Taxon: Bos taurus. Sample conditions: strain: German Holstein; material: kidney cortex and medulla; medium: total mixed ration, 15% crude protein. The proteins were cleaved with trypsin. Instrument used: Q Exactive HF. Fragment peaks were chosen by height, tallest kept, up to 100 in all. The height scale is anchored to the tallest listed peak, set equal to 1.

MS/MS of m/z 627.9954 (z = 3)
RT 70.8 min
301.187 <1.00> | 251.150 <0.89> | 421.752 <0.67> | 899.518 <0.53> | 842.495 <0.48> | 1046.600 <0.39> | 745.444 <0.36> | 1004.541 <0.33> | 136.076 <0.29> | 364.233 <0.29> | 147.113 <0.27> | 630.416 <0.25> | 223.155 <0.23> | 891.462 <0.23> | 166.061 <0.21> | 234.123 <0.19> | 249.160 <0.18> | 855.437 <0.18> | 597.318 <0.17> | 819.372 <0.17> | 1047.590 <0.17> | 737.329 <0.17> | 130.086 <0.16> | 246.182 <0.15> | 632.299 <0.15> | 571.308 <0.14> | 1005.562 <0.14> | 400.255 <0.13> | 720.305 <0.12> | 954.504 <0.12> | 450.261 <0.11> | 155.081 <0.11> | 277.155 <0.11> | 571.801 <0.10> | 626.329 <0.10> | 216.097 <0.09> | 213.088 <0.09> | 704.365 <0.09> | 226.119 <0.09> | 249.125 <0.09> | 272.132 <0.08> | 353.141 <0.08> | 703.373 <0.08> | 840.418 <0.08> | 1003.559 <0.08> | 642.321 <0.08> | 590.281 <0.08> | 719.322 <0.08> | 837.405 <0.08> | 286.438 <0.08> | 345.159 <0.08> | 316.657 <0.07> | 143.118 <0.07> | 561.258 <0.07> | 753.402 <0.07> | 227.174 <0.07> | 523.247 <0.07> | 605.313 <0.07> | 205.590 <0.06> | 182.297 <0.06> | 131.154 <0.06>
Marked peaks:
y1 147.113
y2 246.182
y6 630.416
y7 745.444
y8 842.495
y8^2+ 421.752
y9 899.518
y9^2+ 450.261
y10 1046.600
b2 277.155
b6 737.329
y1-NH3 130.086
b6-H2O 719.322
b6-NH3 720.305
b7-NH3 819.372
a2 249.160
internal-C(+71.04)AV 345.159
Y immonium 136.076
Matches:
#1 LYNTC(+71.04)AVFGPDGTLLVK (prob. 99%)
Matched intensity: 40%; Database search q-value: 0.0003; Species: Bos taurus; Neutral mass: 1880.964 Da
Probable second peptide in the scan: LHLFDIDVPGK (2+), giving b2 251.150, y3 301.187, b3 364.233, y4 400.255, b5 626.329